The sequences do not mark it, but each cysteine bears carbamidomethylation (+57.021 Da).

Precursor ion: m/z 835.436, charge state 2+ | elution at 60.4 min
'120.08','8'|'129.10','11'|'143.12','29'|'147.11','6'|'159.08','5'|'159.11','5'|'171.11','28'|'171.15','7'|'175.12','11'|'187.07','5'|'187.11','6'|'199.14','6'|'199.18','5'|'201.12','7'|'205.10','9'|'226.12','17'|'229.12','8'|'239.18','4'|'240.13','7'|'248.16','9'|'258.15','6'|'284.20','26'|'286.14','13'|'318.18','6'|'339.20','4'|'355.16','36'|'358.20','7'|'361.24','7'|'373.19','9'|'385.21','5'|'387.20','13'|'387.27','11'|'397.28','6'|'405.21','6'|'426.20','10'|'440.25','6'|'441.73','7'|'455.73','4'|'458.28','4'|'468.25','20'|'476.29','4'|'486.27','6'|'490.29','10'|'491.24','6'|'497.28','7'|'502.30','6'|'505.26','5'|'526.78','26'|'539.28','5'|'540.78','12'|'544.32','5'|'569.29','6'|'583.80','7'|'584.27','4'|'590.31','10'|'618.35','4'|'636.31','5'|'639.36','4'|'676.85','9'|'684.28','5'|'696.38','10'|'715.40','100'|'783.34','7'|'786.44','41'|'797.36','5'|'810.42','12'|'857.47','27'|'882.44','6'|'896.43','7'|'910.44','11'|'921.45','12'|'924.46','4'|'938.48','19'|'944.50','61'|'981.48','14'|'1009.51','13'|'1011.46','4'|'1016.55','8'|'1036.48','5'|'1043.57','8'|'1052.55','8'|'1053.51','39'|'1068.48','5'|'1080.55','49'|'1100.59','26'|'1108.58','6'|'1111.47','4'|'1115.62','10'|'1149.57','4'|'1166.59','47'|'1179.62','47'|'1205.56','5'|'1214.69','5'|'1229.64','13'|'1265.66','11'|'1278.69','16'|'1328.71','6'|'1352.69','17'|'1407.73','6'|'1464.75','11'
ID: FGISVLDQNGHDLVR (high, 99%)
Modified residues: none; Formula: C73H116N22O23; Monoisotopic mass: 1668.8584 Da; Share of listed intensity explained: 23%; Cleavages seen: 12 of 14; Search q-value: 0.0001; Protein: Flavin reductase (GQ588_09340, A0A857DJ42); Residues: 130-144; Taxon: Dehalobacter restrictus; Observed mass: 1668.857 Da; Residues the ladder does not order: F1-G2, L13-V14
Ion assignments: imm. F 120.08, y1 175.12, b2 205.10, int. GIS-H2O 240.13, int. GIS 258.15, b3 318.18, b4-H2O 387.20, y3 387.27, b4 405.21, b5-H2O 486.27, y4 502.30, y10++ 583.80, y5 639.36, y12++ 676.85, y6 696.38, y7 810.42, y8-NH3 921.45, y8 938.48, y9-NH3 1036.48, y9 1053.51, y10-NH3 1149.57, y10 1166.59, y11 1265.66, y12 1352.69

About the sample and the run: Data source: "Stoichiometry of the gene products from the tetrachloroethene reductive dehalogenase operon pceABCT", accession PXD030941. Taxon: Dehalobacter restrictus. The protein sample was treated with trypsin for digestion. Mass spectrometer: Orbitrap Exploris 480. Fragmentation method: HCD.